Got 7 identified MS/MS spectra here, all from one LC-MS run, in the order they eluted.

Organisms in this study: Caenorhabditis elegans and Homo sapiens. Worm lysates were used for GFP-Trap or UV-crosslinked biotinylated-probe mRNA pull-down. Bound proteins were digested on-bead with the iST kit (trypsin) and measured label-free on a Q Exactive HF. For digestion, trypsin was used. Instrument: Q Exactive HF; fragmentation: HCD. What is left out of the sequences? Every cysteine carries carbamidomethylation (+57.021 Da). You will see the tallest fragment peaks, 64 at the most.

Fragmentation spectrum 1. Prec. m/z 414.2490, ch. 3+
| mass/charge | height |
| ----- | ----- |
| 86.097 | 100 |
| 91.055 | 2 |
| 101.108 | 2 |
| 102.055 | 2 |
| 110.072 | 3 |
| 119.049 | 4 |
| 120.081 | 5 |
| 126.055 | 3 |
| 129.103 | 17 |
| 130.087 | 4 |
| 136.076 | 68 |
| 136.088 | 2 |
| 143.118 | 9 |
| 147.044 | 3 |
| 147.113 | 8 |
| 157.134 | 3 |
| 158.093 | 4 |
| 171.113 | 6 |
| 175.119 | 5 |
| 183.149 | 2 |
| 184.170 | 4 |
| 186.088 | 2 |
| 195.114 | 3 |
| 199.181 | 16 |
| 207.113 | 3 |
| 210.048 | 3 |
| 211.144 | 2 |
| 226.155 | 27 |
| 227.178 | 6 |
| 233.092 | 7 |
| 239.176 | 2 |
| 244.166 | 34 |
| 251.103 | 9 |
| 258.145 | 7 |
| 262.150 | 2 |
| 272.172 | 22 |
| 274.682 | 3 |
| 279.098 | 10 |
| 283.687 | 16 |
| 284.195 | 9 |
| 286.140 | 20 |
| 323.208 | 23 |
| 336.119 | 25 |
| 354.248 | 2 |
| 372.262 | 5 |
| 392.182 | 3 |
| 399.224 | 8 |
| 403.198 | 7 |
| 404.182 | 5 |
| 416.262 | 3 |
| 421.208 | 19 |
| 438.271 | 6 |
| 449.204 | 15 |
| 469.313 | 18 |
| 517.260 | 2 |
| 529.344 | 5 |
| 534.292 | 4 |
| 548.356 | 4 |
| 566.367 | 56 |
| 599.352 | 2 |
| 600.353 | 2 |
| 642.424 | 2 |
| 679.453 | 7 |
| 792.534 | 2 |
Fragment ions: 86.097 [immonium L/I], 101.108 [immonium K], 129.103 [y1-H2O+], 130.087 [y1-NH3+], 136.076 [immonium Y], 143.118 [GI-CO internal], 147.113 [y1+], 171.113 [GI internal], 183.149 [LP-CO internal], 195.114 [PP internal], 211.144 [LP internal], 226.155 [y2-H2O+], 244.166 [y2+], 251.103 [a2+], 279.098 [b2+], 283.687 [y5++], 284.195 [GII internal], 286.140 [DGI internal], 323.208 [PPK internal], 336.119 [b3+], 354.248 [y3-H2O+], 372.262 [y3+], 399.224 [DGII internal], 421.208 [a4+], 449.204 [b4+], 469.313 [y4+], 566.367 [y5+], 679.453 [y6+], 792.534 [y7+]
Ranking:
* YDGIILPPKPK 99%

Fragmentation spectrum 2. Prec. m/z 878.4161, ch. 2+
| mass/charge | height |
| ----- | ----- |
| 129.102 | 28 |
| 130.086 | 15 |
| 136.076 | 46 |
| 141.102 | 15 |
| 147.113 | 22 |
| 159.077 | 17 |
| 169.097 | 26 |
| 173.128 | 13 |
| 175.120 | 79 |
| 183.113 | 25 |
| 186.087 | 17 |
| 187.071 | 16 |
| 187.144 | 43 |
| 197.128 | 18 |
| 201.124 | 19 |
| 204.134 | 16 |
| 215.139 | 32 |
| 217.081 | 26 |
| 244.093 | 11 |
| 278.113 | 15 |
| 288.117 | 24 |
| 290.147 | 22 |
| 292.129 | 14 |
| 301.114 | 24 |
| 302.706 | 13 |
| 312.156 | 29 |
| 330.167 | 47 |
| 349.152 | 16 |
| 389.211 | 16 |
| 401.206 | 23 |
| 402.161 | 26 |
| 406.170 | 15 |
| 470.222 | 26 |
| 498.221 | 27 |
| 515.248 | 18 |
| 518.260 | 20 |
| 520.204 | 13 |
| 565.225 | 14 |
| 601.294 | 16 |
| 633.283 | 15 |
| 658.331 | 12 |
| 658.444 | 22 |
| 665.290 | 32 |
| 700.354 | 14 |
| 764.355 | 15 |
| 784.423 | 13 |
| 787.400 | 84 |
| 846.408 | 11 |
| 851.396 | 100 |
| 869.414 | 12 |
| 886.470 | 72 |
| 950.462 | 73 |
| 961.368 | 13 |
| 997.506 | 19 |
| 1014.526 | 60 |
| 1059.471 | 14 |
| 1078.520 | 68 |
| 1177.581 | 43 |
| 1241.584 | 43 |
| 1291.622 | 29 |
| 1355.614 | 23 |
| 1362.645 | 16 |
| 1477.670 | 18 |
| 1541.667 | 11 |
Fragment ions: 136.076 [immonium Y], 159.077 [DA-CO internal], 175.120 [y1+], 186.087 [AN internal], 187.071 [DA internal], 187.144 [a2+], 197.128 [b2-H2O+], 215.139 [b2+], 217.081 [TD internal], 278.113 [NY internal], 290.147 [y2+], 292.129 [YQ internal], 301.114 [DAN internal], 312.156 [b3-H2O+], 330.167 [b3+], 349.152 [ANY internal], 389.211 [y3+], 401.206 [b4+], 402.161 [TDAN internal], 406.170 [NYQ internal], 498.221 [b5-NH3+], 515.248 [b5+], 518.260 [y4+], 601.294 [y5-CH4SO+], 665.290 [y5+], 764.355 [y6+], 787.400 [y7-CH4SO+], 851.396 [y7+], 869.414 [prec-H2O++], 886.470 [y8-CH4SO+], 950.462 [y8+], 1014.526 [y9-CH4SO+], 1078.520 [y9+], 1177.581 [y10-CH4SO+], 1241.584 [y10+], 1291.622 [y11-CH4SO+], 1355.614 [y11+], 1541.667 [y13+]
Ranking:
* ITDANYQVSVM[Oxidation]EVDR 99%

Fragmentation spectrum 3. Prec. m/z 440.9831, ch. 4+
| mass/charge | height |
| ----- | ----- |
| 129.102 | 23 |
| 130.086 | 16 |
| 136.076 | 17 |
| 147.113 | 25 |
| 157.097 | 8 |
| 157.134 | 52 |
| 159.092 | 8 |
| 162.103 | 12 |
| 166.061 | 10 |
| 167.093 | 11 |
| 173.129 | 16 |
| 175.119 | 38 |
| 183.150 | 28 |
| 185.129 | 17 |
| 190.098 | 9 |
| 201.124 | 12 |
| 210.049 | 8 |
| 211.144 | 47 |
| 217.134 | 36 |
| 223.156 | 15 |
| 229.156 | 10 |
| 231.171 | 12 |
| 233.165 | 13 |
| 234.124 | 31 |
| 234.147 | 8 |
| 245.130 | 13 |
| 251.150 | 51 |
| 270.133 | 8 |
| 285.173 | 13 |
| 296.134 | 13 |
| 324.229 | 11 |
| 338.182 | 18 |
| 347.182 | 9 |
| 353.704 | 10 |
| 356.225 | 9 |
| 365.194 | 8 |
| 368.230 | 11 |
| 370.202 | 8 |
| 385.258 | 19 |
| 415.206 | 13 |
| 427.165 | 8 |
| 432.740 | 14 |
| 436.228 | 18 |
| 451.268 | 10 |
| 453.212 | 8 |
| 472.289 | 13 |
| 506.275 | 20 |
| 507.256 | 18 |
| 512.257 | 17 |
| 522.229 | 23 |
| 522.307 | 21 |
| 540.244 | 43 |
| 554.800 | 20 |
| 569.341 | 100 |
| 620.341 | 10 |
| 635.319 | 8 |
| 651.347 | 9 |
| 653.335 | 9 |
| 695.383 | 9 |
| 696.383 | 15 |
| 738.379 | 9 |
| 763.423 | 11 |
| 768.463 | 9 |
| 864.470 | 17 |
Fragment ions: 173.129 [SL-CO internal], 175.119 [y1+], 183.150 [LP-CO internal], 201.124 [SL internal], 211.144 [LP internal], 217.134 [PF-CO internal], 223.156 [a2+], 245.130 [PF internal], 251.150 [b2+], 285.173 [y5++], 296.134 [TGH internal], 338.182 [b3+], 353.704 [y6++], 368.230 [y3-NH3+], 370.202 [y10+++], 385.258 [y3+], 432.740 [y8++], 453.212 [b4+], 472.289 [y4+], 506.275 [y9++], 522.229 [b5-H2O+], 540.244 [b5+], 554.800 [y10++], 569.341 [y5+], 635.319 [b6-H2O+], 653.335 [b6+], 763.423 [y7+], 864.470 [y8+]
Ranking:
* LHSDSLPFTGHPSPLR 99%

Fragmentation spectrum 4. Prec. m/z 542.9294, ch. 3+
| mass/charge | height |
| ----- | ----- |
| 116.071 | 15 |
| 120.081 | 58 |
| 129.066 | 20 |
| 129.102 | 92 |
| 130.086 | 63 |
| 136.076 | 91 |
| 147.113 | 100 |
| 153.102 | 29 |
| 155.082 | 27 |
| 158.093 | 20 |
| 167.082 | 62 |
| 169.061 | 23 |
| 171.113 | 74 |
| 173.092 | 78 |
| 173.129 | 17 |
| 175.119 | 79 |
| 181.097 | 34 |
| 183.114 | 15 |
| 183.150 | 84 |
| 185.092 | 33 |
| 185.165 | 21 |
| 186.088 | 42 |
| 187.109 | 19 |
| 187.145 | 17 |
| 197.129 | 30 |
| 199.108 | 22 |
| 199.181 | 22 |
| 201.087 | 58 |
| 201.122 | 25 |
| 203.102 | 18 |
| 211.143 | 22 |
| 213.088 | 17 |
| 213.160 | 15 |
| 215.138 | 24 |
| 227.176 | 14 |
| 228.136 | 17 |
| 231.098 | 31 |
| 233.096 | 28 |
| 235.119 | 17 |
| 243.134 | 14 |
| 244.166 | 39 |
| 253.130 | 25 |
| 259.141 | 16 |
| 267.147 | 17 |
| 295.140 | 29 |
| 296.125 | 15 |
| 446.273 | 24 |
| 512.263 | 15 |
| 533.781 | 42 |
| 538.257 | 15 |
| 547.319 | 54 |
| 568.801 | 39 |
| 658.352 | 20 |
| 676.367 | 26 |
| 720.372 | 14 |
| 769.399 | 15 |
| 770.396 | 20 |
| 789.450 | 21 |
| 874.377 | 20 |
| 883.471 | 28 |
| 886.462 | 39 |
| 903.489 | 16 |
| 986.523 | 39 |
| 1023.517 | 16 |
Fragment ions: 129.102 [y1-H2O+], 130.086 [y1-NH3+], 136.076 [immonium Y], 147.113 [y1+], 233.096 [a2+], 512.263 [y8++], 568.801 [y9++], 1023.517 [y8+]
Ranking:
* EMTELEELRDAYK 90%

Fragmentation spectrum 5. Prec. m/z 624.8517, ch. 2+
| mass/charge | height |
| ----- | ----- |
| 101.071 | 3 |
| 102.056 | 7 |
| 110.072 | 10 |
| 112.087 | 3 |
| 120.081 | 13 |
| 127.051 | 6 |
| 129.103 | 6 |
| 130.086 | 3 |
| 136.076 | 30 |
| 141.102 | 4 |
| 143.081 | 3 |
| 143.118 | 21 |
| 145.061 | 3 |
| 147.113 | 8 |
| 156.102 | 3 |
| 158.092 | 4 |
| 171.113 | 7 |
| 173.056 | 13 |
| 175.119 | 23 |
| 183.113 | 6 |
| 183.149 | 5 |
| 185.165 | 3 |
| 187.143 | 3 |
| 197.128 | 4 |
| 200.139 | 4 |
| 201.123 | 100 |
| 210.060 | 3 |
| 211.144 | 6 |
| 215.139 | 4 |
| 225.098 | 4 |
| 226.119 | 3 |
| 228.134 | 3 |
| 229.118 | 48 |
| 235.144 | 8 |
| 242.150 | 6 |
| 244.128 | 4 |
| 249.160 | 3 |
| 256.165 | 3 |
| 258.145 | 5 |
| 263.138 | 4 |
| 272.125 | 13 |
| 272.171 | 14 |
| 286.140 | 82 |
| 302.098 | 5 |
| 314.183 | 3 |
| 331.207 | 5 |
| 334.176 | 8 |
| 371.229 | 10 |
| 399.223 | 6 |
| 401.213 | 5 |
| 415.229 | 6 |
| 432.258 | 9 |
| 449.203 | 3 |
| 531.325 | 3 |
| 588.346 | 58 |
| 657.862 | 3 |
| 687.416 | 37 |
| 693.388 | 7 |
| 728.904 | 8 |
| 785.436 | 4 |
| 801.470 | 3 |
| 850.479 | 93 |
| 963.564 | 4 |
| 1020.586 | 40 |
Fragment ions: 112.087 [immonium R-NH3], 136.076 [immonium Y], 143.118 [IG-CO internal], 158.092 [y1-NH3+], 171.113 [IG internal], 175.119 [y1+], 201.123 [a2+], 229.118 [b2+], 235.144 [YV-CO internal], 256.165 [VGV internal], 258.145 [a3+], 263.138 [YV internal], 286.140 [b3+], 314.183 [y3-NH3+], 331.207 [y3+], 334.176 [GIY internal], 371.229 [a4+], 399.223 [b4+], 415.229 [y4-NH3+], 432.258 [y4+], 531.325 [y5+], 588.346 [y6+], 687.416 [y7+], 850.479 [y8+], 963.564 [y9+], 1020.586 [y10+]
Ranking:
* DIGIYVGVTGVR 99%

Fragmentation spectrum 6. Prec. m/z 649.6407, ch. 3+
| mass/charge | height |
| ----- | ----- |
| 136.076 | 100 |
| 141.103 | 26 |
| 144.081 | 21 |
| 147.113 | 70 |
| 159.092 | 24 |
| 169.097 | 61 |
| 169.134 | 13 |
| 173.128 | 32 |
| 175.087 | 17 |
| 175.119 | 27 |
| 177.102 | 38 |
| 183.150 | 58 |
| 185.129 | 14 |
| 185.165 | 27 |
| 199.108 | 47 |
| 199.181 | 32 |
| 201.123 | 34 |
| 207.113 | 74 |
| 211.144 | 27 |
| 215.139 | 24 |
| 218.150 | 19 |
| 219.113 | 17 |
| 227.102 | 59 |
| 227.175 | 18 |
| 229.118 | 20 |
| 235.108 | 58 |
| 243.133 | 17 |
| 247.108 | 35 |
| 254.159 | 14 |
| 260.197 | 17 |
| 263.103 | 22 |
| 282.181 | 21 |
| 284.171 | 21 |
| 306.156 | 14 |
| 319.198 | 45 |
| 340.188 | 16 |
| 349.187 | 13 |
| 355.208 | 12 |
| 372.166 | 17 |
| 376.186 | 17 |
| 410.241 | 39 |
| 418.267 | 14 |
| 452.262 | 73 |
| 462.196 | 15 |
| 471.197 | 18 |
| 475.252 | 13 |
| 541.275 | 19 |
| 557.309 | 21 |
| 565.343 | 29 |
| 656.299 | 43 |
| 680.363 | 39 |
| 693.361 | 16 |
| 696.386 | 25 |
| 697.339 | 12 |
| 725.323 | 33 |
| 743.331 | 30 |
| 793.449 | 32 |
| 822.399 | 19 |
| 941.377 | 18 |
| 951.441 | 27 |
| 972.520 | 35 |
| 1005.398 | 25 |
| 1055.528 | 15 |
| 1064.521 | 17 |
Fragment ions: 136.076 [immonium Y], 147.113 [y1+], 247.108 [a2+], 282.181 [LPA internal], 284.171 [y2+], 306.156 [PAH internal], 340.188 [EPI internal], 355.208 [y3+], 452.262 [y4+], 565.343 [y5+], 696.386 [y6+]
Ranking:
* [Gln->pyro-Glu]-QYPEPIEM[Oxidation]TYMLPAHK 85%
* none of these 15%
Likely interfering peptide: SFLEEFANVDK, 2+, precursor 649.82. Ions: 235.108 [b2+], 475.252 [y4+], 822.399 [y7+], 951.441 [y8+], 1064.521 [y9+]

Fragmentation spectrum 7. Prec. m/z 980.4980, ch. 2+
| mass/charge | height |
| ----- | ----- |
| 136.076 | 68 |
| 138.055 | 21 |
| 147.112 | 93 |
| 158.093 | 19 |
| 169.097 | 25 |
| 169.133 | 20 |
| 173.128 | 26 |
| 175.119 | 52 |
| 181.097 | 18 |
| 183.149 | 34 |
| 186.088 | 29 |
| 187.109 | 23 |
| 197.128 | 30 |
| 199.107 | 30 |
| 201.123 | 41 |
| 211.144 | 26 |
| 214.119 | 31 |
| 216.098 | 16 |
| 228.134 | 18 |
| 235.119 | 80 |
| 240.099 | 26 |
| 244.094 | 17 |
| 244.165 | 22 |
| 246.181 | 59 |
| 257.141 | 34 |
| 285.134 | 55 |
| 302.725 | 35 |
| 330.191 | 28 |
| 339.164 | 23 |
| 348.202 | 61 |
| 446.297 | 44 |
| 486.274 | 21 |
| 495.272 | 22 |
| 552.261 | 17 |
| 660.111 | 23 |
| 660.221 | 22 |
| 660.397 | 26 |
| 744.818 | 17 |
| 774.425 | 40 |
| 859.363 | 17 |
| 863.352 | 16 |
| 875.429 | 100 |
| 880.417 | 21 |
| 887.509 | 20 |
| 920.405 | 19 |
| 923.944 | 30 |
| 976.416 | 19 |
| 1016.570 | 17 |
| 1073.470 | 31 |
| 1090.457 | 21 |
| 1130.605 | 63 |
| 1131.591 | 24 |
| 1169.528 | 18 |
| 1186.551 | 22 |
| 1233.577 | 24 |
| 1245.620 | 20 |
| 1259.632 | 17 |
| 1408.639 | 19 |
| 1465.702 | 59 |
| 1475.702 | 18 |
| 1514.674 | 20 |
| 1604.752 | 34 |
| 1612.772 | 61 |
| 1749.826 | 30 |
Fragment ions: 136.076 [immonium Y], 147.112 [y1+], 173.128 [SL-CO internal], 183.149 [a2+], 201.123 [SL internal], 211.144 [b2+], 214.119 [NV internal], 228.134 [IN internal], 235.119 [PH internal], 246.181 [y2+], 257.141 [HF-CO internal], 285.134 [HF internal], 330.191 [b3-H2O+], 348.202 [b3+], 446.297 [y4+], 495.272 [b4+], 660.397 [y6+], 774.425 [y7+], 875.429 [y15++], 887.509 [y8+], 923.944 [y16++], 1016.570 [y9+], 1073.470 [b9+], 1131.591 [y10+], 1169.528 [b10-NH3+], 1186.551 [b10+], 1245.620 [y11+], 1465.702 [y13+], 1514.674 [b13+], 1612.772 [y14+], 1749.826 [y15+]
Ranking:
* IPHFGYNDEINVDSLVK 99%